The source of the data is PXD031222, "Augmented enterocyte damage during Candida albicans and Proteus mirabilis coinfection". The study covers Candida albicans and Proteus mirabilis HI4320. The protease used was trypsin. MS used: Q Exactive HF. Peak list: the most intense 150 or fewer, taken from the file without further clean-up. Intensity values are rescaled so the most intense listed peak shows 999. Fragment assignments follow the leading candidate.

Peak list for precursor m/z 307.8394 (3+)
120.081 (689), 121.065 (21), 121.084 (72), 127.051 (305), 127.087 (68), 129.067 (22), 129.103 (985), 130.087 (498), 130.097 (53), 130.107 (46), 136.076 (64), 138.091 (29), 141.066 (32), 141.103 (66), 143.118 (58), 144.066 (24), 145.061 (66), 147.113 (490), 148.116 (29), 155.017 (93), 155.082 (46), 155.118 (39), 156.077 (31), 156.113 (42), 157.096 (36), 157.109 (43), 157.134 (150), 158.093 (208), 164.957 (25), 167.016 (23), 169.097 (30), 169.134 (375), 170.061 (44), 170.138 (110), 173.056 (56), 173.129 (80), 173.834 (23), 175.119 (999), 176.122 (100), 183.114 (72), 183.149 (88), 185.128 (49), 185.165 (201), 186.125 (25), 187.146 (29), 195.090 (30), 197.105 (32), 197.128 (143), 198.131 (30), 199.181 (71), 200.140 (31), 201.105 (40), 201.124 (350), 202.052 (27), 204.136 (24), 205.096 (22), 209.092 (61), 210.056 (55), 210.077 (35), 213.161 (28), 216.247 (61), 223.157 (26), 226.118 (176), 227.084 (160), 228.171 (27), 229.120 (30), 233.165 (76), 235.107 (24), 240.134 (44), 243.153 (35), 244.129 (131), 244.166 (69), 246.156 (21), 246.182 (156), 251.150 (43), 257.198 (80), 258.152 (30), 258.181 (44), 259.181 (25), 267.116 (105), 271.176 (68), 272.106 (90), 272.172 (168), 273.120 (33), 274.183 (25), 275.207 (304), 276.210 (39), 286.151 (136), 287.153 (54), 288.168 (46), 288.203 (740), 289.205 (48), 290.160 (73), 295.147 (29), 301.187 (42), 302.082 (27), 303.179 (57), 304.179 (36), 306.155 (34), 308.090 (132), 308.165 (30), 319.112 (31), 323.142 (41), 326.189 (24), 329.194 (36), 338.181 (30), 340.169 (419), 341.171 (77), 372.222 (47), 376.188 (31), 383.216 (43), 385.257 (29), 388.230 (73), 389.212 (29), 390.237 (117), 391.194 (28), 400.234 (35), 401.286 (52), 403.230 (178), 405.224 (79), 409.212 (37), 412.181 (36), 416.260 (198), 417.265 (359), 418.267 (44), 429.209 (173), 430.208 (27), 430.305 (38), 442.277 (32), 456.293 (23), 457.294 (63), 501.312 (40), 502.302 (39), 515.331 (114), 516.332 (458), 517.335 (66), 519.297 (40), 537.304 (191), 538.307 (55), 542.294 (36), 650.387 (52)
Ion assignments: 147.113: y1 +K, 275.207: y2 +K, 390.237: y3 +D, 537.304: y4 +F, 650.387: y5 +L, 383.216: y6 2+ +D, 157.096: b2 +VG, 130.087: y1-NH3, 257.198: y2-H2O, 258.181: y2-NH3, 372.222: y3-H2O, 519.297: y4-H2O, 129.103: a2, 244.129: a3, 376.188: int. DLF, 120.081: F immonium, 121.084: F immonium isotope, 130.107: a2 isotope, 148.116: y1 isotope, 276.210: y2 isotope, 538.307: y4 isotope
Match: VGDLFDKK, secure
Chemical formula: C42H68N10O13 | Monoisotopic mass: 920.4967 Da | Error: -0.4 ppm | Share of listed intensity explained: 27% | Cleavages seen: 6 of 7 | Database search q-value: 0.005 | Source protein: Adenylosuccinate synthetase (purA, B4F271) | Organism: Proteus mirabilis | Order not fixed by the main ion series: V1-G2